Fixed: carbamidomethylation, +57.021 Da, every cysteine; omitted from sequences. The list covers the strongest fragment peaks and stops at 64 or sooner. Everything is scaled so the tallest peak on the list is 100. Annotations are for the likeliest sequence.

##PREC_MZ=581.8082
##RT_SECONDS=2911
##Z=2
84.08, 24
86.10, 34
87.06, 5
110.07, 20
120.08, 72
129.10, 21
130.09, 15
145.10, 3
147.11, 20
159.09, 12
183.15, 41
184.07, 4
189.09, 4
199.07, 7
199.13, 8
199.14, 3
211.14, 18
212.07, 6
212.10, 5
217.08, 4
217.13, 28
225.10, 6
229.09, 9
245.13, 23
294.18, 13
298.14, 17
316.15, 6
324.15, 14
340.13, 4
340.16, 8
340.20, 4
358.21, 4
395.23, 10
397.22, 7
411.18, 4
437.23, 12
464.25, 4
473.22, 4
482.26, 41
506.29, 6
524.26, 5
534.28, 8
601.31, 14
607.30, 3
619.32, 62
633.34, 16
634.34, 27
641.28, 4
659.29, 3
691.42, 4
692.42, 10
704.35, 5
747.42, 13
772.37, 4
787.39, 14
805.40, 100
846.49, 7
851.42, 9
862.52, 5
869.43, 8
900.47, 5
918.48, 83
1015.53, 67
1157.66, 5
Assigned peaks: 147.11 -> y1 +K, 294.18 -> y2 +F, 395.23 -> y3 +T, 482.26 -> y4 +S, 619.32 -> y5 +H, 805.40 -> y6 +W, 918.48 -> y7 +L, 1015.53 -> y8 +P, 245.13 -> b2 +FP, 358.21 -> b3 +L, 869.43 -> b7, 129.10 -> y1-H2O, 130.09 -> y1-NH3, 464.25 -> y4-H2O, 601.31 -> y5-H2O, 787.39 -> y6-H2O, 900.47 -> y7-H2O, 340.20 -> b3-H2O, 851.42 -> b7-H2O, 217.13 -> a2, 183.15 -> internal PL-CO, 189.09 -> internal ST, 211.14 -> internal PL, 225.10 -> internal HS, 324.15 -> internal WH, 397.22 -> internal PLW, 411.18 -> internal WHS, 437.23 -> internal LWH, 473.22 -> internal HSTF, 524.26 -> internal LWHS, 534.28 -> internal PLWH, 84.08 -> Imm-K-NH3, 86.10 -> Imm-L/I, 110.07 -> Imm-H, 120.08 -> Imm-F, 159.09 -> Imm-W
Leading candidate: FPLWHSTFK [secure, 99%]
PTMs: none
Monoisotopic mass: 1161.5971 Da
Explained intensity: 80%
Bonds covered: 8 of 8
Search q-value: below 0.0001
Residues whose order the peaks leave open: none

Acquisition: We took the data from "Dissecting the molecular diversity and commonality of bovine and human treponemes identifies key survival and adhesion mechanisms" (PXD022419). Sample details: organism: Treponema phagedenis; material: cell pellet. The peptides result from digestion with trypsin. Instrument = Q Exactive.